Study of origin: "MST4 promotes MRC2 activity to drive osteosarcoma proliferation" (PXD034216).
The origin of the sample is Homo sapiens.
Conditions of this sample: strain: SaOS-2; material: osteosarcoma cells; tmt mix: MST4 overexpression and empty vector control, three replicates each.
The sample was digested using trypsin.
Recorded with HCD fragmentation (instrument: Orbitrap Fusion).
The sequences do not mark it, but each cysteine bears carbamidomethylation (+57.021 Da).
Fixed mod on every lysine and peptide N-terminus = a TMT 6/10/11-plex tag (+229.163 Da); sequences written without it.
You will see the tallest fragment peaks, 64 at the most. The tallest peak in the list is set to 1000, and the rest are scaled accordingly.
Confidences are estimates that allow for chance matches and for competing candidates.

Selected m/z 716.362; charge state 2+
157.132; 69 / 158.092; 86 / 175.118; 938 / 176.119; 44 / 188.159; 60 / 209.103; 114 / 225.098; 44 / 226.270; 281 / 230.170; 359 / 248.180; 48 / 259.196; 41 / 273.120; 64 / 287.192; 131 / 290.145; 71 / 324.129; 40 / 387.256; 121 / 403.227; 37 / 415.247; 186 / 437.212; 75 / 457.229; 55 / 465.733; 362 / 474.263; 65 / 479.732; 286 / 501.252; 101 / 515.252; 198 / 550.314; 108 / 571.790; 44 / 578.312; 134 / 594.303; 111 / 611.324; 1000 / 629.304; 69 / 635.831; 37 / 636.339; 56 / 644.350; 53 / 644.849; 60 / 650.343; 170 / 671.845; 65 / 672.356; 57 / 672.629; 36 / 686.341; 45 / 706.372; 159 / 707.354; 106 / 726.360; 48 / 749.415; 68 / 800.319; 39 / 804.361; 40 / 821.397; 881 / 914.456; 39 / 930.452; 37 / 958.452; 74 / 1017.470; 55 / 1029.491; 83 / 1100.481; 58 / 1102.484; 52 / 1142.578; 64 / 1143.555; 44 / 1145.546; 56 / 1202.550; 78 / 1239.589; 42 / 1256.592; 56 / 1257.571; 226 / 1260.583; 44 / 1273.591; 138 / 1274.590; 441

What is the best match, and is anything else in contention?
{"GQYQDHAIDR": 0.99}

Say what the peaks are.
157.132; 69 none / 158.092; 86 y(1)-NH3 / 175.118; 938 y(1) / 176.119; 44 none / 188.159; 60 none / 209.103; 114 HA internal / 225.098; 44 none / 226.270; 281 none / 230.170; 359 whole tag / 248.180; 48 none / 259.196; 41 a(1) / 273.120; 64 y(2)-NH3 / 287.192; 131 b(1) / 290.145; 71 y(2) / 324.129; 40 DHA internal / 387.256; 121 a(2) / 403.227; 37 y(3) / 415.247; 186 b(2) / 437.212; 75 DHAI internal / 457.229; 55 none / 465.733; 362 none / 474.263; 65 y(4) / 479.732; 286 b(6)++ / 501.252; 101 none / 515.252; 198 b(7)++ / 550.314; 108 a(3) / 571.790; 44 b(8)++ / 578.312; 134 b(3) / 594.303; 111 y(5)-NH3 / 611.324; 1000 y(5) / 629.304; 69 b(9)++ / 635.831; 37 none / 636.339; 56 none / 644.350; 53 none / 644.849; 60 none / 650.343; 170 none / 671.845; 65 none / 672.356; 57 none / 672.629; 36 none / 686.341; 45 none / 706.372; 159 b(4) / 707.354; 106 parent-H2O++ / 726.360; 48 y(6) / 749.415; 68 none / 800.319; 39 none / 804.361; 40 b(5)-NH3 / 821.397; 881 b(5) / 914.456; 39 none / 930.452; 37 none / 958.452; 74 b(6) / 1017.470; 55 y(8) / 1029.491; 83 b(7) / 1100.481; 58 none / 1102.484; 52 none / 1142.578; 64 b(8) / 1143.555; 44 none / 1145.546; 56 y(9) / 1202.550; 78 none / 1239.589; 42 b(9)-H2O / 1256.592; 56 none / 1257.571; 226 none / 1260.583; 44 none / 1273.591; 138 none / 1274.590; 441 none

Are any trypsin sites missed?
No site was missed.

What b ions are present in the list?
b1, b2, b3, b4, b5, b6, b7, b8 and b9.

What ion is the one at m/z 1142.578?
The ion b(8) gives the peak at m/z 1142.578; it corresponds to the first 8 residues (GQYQDHAI), charge 1+.